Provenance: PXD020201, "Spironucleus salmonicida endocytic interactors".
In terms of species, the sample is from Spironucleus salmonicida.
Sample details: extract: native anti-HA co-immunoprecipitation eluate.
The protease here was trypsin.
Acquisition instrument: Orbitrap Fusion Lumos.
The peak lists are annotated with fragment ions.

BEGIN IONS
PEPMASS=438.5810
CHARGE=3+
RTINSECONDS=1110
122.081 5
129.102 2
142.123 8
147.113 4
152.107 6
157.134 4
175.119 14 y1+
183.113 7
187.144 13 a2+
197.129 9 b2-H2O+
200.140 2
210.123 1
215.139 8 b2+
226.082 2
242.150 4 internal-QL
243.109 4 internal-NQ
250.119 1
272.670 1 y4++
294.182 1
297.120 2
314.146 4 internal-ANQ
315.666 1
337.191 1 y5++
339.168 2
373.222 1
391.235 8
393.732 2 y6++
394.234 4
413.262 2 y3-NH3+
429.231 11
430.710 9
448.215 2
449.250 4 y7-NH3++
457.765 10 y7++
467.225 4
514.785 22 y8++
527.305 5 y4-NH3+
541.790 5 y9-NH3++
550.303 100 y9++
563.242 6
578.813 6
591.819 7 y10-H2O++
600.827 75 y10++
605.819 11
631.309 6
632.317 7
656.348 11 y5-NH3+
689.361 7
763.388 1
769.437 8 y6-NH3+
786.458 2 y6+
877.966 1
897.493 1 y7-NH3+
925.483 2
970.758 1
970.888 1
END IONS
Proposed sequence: LTANQLENVRR
Certainty: 99%
Calculated mass: 1312.7211 Da; Share of listed intensity explained: 69%; Protein: Ubiquitin carboxyl-terminal hydrolase (SS50377_13888, V6LMI8); Location: 87-97; Observed mass: 1312.721 Da; Order taken from the database: N8-R10